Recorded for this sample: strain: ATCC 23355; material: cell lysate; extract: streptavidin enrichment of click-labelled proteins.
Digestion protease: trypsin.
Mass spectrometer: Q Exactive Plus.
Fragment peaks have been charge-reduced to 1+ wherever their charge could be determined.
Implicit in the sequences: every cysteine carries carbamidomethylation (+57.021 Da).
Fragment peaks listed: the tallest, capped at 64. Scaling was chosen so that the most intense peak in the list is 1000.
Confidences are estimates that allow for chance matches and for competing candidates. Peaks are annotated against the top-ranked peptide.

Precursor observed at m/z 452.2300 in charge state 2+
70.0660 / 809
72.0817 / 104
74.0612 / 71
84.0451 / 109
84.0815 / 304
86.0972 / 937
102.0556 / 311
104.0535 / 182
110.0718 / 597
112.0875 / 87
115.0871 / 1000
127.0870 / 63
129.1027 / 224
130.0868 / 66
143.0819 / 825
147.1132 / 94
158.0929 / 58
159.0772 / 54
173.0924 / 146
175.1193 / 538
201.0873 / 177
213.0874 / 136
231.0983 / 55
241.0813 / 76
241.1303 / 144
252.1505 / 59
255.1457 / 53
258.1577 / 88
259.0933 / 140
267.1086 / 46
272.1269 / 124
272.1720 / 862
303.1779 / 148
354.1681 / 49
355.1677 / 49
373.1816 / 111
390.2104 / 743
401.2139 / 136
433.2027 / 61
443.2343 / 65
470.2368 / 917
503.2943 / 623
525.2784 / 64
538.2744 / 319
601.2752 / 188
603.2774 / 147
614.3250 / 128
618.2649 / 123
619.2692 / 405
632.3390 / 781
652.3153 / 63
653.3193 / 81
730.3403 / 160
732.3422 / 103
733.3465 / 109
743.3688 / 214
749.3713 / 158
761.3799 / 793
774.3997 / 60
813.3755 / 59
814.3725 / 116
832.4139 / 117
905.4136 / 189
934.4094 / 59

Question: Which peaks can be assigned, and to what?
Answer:
mz,ion
175.1193,y(1) +R
303.1779,y(2) +Q
390.2104,y(3) +S
503.2943,y(4) +L
252.1505,y(4)(2+)
632.3390,y(5) +E
761.3799,y(6) +E
832.4139,y(7) +A
143.0819,b(2) +AA
272.1269,b(3) +E
158.0929,y(1)-17
373.1816,y(3)-17
614.3250,y(5)-18
743.3688,y(6)-18
115.0871,a(2)
173.0924,AE-28 internal
201.0873,AE internal
231.0983,EE-28 internal
241.0813,EE-18 internal
259.0933,EE internal
84.0451,imm E-18
86.0972,imm L/I
102.0556,imm E
112.0875,imm R-17

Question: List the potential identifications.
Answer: AAEELSQR
Conf.: highly likely, 90%
Lower-ranked matches: AAEELNTR, less likely, 5%
The fragments do not clearly separate these candidates.

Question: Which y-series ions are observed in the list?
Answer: y1, y2, y3, y4, y5, y6 and y7.